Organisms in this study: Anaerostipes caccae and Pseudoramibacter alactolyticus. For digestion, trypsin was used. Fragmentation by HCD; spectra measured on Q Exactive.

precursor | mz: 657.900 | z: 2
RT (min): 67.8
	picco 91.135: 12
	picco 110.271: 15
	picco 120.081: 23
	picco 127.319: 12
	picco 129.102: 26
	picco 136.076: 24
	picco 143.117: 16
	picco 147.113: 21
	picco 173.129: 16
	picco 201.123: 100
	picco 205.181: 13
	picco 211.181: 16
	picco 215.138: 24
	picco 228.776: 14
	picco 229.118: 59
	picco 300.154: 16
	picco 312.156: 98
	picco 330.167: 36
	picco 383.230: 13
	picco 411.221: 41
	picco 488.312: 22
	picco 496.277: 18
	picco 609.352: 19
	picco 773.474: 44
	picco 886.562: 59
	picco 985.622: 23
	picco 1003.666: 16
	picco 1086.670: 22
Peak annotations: 147.11 y1; 488.31 y4; 773.47 y7; 886.56 y8; 985.62 y9; 1086.67 y10; 229.12 b2; 330.17 b3; 129.10 y1-H2O; 312.16 b3-H2O; 411.22 b4-H2O; 201.12 a2; 215.14 int LT; 300.15 int IAD
Top hit: DLTVITIADLIK
Confidence: 0.99
Alternatives: nothing close
Chemical formula: C60H107N13O19 | Intensity explained: 72% | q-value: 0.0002 | Protein match: Riboflavin biosynthesis protein RibBA (ribB, E6MEE4) | Species: Pseudoramibacter alactolyticus | Measured neutral mass: 1313.785 Da